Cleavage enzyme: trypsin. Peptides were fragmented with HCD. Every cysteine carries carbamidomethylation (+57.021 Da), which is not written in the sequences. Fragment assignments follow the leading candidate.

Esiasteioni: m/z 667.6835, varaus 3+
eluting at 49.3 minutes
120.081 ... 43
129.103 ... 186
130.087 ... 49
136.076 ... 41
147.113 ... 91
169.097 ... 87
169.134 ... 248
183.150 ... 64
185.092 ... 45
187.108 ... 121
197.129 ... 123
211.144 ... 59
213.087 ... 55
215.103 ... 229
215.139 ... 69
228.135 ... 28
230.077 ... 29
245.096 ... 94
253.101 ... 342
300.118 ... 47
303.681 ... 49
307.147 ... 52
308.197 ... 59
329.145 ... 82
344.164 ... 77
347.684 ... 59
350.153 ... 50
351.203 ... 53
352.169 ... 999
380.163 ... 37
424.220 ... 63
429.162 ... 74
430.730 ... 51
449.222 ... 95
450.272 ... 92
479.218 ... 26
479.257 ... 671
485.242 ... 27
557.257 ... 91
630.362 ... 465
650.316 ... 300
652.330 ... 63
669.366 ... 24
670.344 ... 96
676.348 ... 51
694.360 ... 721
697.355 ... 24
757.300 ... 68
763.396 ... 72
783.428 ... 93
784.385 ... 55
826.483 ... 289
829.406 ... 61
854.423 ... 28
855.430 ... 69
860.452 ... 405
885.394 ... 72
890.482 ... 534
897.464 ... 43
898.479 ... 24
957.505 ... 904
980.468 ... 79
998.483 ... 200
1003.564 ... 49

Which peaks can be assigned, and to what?
147.113 y1, 351.203 y3, 450.272 y4, 694.360 y6, 347.684 y6(2+), 890.482 y8, 1003.564 y9, 215.103 b2, 329.145 b3, 757.300 b7, 885.394 b8, 998.483 b9, 129.103 y1-18, 130.087 y1-17, 630.362 y6-64, 826.483 y8-64, 980.468 b9-18, 187.108 a2, 300.118 int(PDS), 344.164 int(VPM(+15.99)), 429.162 int(PDSE), 557.257 int(PDSEK), 670.344 int(PDSEKL), 120.081 immonium F

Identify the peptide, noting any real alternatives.
VDNPDSEKLIPVPM(+15.99)VGFK, 99%

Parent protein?
Nucleoporin p54 (NUP54, Q7Z3B4, Homo sapiens), residues 314 to 331.